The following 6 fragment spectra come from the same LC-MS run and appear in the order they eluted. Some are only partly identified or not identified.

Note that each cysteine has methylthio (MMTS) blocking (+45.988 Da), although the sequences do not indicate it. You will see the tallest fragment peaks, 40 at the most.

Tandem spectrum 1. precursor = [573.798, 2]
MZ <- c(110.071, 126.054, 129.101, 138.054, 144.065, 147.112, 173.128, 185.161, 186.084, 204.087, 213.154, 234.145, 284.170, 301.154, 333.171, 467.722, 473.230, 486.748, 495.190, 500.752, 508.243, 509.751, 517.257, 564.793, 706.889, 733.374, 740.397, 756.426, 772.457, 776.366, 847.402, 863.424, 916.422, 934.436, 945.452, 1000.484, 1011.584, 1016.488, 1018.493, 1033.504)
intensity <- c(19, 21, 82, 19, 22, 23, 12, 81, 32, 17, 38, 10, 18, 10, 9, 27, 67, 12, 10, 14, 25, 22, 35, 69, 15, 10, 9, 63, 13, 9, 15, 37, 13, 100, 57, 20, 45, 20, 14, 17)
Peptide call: KAPDGEVDVSK via the M+2 peak
Chance of being right: 0.99
Fragment matches: y1 147.112, y2 234.145, y7 733.374, y9 945.452, y9^2 473.230, y10 1016.488, y1-18 129.101

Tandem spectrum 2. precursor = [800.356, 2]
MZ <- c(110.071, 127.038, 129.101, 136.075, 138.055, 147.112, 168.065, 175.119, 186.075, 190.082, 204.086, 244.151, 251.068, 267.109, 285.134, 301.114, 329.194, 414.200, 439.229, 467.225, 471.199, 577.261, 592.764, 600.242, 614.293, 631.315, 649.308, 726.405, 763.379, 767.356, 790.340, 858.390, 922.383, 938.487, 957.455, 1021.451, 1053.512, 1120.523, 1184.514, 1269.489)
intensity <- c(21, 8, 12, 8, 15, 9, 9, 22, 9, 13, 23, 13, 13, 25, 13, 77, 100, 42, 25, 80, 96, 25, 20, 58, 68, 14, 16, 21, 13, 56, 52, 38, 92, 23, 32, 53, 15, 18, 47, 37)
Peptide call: DGQLYVGGHGM(ox)EYR via the M+2 peak
Chance of being right: 0.75
Fragment matches: y1 175.119, y3 467.225, y8 922.383, y9 1021.451, y10 1184.514, y10^2 592.764, y11^2 649.308, b3 301.114, b4 414.200, b5 577.261, y8-64 858.390, y9-64 957.455, y10-64 1120.523, p-64^2 767.356, immonium H 110.071, immonium Y 136.075

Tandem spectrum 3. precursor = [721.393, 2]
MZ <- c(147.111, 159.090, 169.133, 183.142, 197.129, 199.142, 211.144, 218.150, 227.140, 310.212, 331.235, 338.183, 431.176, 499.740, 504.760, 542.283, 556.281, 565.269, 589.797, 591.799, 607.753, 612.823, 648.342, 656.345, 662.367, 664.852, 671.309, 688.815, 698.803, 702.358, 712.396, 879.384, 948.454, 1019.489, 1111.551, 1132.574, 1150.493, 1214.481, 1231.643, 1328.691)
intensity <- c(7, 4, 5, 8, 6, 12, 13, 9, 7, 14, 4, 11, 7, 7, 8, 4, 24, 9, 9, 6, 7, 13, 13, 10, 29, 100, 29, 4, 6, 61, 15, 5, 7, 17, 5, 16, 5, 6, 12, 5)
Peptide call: IPVLADTNHQIAK and a sodium ion in place of a proton (+21.982 Da), position not fixed by the fragments
Chance of being right: 0.90
Fragment matches: y1 147.111, y2 218.150, y3 331.235, y8 948.454, y9 1019.489, y10 1132.574, y11 1231.643, y12 1328.691, y12^2 664.852, b2 211.144, b3 310.212, b10 1111.551, b10^2 556.281, b11^2 612.823, b12^2 648.342, int. PV-28 169.133, int. PV 197.129

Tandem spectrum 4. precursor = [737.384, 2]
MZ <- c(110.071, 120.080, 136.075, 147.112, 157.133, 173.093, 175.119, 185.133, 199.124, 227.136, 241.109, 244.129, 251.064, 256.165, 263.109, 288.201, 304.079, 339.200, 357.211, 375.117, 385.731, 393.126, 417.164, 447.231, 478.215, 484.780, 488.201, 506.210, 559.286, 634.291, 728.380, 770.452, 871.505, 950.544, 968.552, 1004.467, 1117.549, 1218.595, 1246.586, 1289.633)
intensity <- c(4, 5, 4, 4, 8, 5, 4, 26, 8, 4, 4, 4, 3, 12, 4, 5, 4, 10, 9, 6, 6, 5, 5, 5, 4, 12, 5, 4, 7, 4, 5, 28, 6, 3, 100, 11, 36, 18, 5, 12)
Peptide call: IAATCPTPLIQSGR
Chance of being right: 0.99
Termini: one end was not made by the enzyme
Fragment matches: y1 175.119, y4 447.231, y7 770.452, y7^2 385.731, y8 871.505, y9 968.552, y9^2 484.780, y10 1117.549, y11 1218.595, y12 1289.633, b3 256.165, b4 357.211, b5 506.210, y9-18 950.544, b4-18 339.200, b5-18 488.201, a2 157.133, a5 478.215, p-18^2 728.380, int. AT 173.093, int. AAT 244.129, int. AATC 393.126

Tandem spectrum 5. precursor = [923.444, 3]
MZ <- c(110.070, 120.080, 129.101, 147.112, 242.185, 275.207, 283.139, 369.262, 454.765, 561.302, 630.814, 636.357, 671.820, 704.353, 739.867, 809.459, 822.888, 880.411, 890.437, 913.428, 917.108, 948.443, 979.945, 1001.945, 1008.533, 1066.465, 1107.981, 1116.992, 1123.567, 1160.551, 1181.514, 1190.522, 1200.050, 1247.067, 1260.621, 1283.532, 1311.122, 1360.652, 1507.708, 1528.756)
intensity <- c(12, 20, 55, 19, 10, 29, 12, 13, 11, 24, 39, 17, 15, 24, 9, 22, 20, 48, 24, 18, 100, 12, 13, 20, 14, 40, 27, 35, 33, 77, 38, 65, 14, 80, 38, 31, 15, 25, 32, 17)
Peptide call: LVRPEVDVMCTAFHDNEETFLKK via the M+1 peak
Chance of being right: 0.99
Fragment matches: y1 147.112, y2 275.207, y8 1008.533, y9 1123.567, y10 1260.621, y10^2 630.814, y11^2 704.353, y12^2 739.867, y16^2 979.945, y20^2 1200.050, b3 369.262, b7 809.459, b8^2 454.765, b12 1360.652, b13 1507.708, b14^2 822.888, b15^2 880.411, b17^2 1001.945, b18^2 1066.465, b19^2 1116.992, b20^2 1190.522, b21^2 1247.067, b22^2 1311.122, y1-18 129.101, b12-18^2 671.820, b19-18^2 1107.981, b20-18^2 1181.514, p-18^3 917.108, int. LK 242.185, immonium H 110.070, immonium F 120.080

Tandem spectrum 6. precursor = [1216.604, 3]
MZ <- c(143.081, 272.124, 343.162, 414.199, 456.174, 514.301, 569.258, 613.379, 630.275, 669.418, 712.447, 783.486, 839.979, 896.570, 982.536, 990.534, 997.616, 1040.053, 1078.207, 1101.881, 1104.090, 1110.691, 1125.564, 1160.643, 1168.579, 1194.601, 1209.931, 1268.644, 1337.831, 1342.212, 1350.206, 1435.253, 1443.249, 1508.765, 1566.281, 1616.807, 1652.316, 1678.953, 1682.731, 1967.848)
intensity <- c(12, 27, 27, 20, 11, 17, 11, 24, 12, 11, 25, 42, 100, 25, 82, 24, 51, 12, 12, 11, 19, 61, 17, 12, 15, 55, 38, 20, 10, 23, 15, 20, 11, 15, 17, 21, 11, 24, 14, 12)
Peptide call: AAEAATDM(ox)WFSELKDPGMPEDNILTLAVVNRPK via the M+2 peak
Chance of being right: 0.50
Other possibilities: AAEAATDMW(ox)FSELKDPGMPEDNILTLAVVNRPK via the M+2 peak (confidence 0.50)
The site of the modification is ambiguous.
Fragment matches under the best match: y5 613.379, y6 712.447, y7 783.486, y8 896.570, y9 997.616, y10 1110.691, y12 1337.831, y12^2 669.418, y15 1678.953, y15^2 839.979, y18^2 982.536, y19^2 1040.053, y20^2 1104.090, y21^2 1160.643, y24^2 1342.212, y25^2 1435.253, y26^2 1508.765, y27^2 1566.281, y28^2 1616.807, y29^2 1652.316, y30^3 1125.564, y31^3 1168.579, b2 143.081, b3 272.124, b4 343.162, b5 414.199, b7 630.275, b15 1682.731, b18 1967.848, p-64^3 1194.601, p-18^3 1209.931, int. PEDN 456.174, int. PEDNI 569.258

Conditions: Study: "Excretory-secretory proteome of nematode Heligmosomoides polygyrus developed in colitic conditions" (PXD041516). Source organism: Heligmosomoides polygyrus bakeri. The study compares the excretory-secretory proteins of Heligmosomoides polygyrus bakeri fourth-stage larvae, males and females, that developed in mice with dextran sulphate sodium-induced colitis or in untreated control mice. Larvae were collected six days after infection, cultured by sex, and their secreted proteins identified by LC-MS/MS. Sample details: material: excretory-secretory products; time: L4 stage (6 days post infection). The protease here was trypsin. The peptides were measured on LTQ Orbitrap Elite.